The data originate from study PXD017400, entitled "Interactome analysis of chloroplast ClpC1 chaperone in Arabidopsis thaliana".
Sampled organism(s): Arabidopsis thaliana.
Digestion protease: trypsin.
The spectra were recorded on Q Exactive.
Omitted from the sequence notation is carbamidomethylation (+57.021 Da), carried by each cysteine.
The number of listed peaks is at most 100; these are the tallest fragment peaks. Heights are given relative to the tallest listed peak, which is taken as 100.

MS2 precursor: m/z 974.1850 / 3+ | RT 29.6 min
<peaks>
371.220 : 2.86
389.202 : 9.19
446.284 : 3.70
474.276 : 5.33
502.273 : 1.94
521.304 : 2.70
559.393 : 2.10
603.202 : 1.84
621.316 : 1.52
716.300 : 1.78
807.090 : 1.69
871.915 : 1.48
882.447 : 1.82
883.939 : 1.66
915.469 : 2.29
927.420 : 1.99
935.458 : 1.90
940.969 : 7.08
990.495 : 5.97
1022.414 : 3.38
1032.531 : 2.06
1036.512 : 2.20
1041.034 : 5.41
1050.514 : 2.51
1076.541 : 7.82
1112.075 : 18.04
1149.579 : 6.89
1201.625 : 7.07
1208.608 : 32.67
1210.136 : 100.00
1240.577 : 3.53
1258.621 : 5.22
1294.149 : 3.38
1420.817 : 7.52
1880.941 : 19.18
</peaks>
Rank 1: MSLGLPVAATVNCADNTGAKNLYIISVK
P(correct): 90%
Alternatives: none in contention
Mods: only the fixed ones; Elemental formula: C127H214N34O40S2; Calculated monoisotopic mass: 2919.5198 Da; Precursor mass error: +4.6 ppm; Cleavages seen: 7 of 27; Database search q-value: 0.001; Observed mass: 2919.533 Da
Peak annotations:
474.28 → a(5)
502.27 → b(5)
940.97 → y(17)^2+
990.50 → y(18)^2+
1032.53 → y(19)-NH3^2+
1041.03 → y(19)^2+
1076.54 → y(20)^2+
1112.08 → y(21)^2+
1201.63 → y(23)-NH3^2+
1210.14 → y(23)^2+
1420.82 → y(13)
1880.94 → y(17)